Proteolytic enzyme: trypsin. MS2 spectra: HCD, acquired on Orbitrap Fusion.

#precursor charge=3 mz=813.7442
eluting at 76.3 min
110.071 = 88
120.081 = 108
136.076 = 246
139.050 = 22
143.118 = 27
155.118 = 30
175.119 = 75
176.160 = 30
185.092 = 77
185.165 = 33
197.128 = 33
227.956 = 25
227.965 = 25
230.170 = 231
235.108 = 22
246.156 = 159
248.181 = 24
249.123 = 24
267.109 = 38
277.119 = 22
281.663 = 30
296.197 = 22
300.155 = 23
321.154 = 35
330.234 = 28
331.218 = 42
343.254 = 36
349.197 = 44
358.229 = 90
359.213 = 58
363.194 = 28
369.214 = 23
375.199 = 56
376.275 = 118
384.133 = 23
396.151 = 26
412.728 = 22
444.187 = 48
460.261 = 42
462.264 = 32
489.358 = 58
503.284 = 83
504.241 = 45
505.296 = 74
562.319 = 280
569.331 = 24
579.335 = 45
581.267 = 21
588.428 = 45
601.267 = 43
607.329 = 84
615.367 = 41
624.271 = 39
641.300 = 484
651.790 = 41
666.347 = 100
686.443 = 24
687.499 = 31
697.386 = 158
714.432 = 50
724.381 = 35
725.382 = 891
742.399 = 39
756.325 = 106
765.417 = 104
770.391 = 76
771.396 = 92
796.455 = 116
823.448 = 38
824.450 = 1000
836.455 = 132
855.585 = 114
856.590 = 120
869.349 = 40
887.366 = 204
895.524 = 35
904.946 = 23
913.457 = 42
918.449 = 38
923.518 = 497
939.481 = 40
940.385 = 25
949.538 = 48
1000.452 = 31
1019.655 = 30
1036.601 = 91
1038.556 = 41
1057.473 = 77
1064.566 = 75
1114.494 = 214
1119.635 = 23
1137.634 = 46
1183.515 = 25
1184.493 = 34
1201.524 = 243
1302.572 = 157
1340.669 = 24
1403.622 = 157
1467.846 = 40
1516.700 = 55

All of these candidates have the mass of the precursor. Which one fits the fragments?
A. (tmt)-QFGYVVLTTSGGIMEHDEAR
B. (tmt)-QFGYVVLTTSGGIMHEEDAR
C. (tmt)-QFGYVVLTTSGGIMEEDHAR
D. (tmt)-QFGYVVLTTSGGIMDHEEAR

D
How many b and y ions does each candidate match? 23 for A, 22 for B, 22 for C and 25 for D.

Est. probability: 99%
Ions assigned: 110.07: imm. H, 120.08: imm. F, 136.08: imm. Y, 175.12: y1, 230.17: intact tag, 246.16: y2, 267.11: HE internal, 321.15: y5 2+, 330.23: a1, 358.23: b1, 375.20: y3, 384.13: MDH internal, 396.15: HEE internal, 444.19: y7 2+, 504.24: y4, 505.30: b2, 562.32: b3, 601.27: y11 2+, 624.27: y5-NH3, 641.30: y5, 651.79: y12 2+, 697.39: a4, 725.38: b4, 756.33: y6, 796.46: a5, 824.45: b5, 869.35: y7-H2O, 887.37: y7, 895.52: a6, 923.52: b6, 1000.45: y8, 1036.60: b7, 1057.47: y9, 1114.49: y10, 1119.64: b8-H2O, 1183.52: y11-H2O, 1184.49: y11-NH3, 1201.52: y11, 1302.57: y12, 1403.62: y13, 1516.70: y14